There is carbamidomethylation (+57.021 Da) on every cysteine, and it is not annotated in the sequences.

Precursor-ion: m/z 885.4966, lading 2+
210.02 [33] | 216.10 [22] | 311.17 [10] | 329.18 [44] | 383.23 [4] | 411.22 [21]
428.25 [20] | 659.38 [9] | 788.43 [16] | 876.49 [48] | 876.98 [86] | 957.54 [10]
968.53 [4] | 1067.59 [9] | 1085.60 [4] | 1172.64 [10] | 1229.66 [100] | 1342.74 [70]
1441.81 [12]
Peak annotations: 659.38 -> y5+, 957.54 -> y8+ +AQV, 1085.60 -> y9+ +Q, 1172.64 -> y10+ +S, 1229.66 -> y11+ +G, 1342.74 -> y12+ +L, 1441.81 -> y13+ +V, 216.10 -> b2+ +QS, 329.18 -> b3+ +L, 428.25 -> b4+ +V, 1067.59 -> y9-H2O+, 311.17 -> b3-H2O+, 411.22 -> b4-NH3+, 876.49 -> precursor-H2O++, 876.98 -> precursor-NH3++
Best match: QSLVLGSQAQVENLRK
Confidence in the match: confident
PTMs: none
Calculated mass: 1768.9795 Da
Error: -0.5 ppm
Matched intensity: 89%
Bonds covered: 8 of 15
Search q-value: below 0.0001
Protein: GTP pyrophosphokinase (relA, Q88MB8)
Protein's organism: Pseudomonas putida
Order not fixed by the main ion series: Q1-S2, A9-V11, E12-K16

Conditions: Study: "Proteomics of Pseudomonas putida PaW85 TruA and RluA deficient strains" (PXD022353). In terms of species, the sample is from Pseudomonas putida KT2440. Sample conditions: strain: PaW85 (KT2440 isogenic); material: whole cells; genotype: wild type; medium: M9 glucose + casamino acids; time: mid-log phase. Protease for the digest: trypsin. Acquisition was done on LTQ Orbitrap XL.